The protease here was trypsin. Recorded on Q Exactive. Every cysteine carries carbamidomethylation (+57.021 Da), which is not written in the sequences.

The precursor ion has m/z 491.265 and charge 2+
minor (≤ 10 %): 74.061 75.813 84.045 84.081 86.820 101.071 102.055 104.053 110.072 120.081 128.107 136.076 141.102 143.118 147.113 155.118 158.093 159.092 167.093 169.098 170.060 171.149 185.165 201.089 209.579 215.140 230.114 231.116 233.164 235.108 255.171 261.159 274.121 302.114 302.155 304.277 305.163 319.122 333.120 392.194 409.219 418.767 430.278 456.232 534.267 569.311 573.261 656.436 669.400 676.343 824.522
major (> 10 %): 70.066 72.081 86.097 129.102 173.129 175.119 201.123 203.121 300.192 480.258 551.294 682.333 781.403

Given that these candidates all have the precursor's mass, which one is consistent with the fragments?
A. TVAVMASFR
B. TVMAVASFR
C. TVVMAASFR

(C)
Matched b and y ions per candidate: 5 for A, 5 for B and 8 for C.

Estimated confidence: 99%
Peak identities: 72.081 = imm V | 74.061 = a1 | 104.053 = imm M | 120.081 = imm F | 158.093 = y1-NH3 | 173.129 = a2 | 175.119 = y1 | 201.123 = b2 | 203.121 = int(VM-CO) | 230.114 = int(AAS) | 231.116 = int(VM) | 235.108 = int(SF) | 274.121 = int(MAA) | 300.192 = b3 | 302.155 = int(VMA) | 305.163 = y2-NH3 | 392.194 = y3-NH3 | 409.219 = y3 | 480.258 = y4 | 534.267 = y5-NH3 | 551.294 = y5 | 682.333 = y6 | 781.403 = y7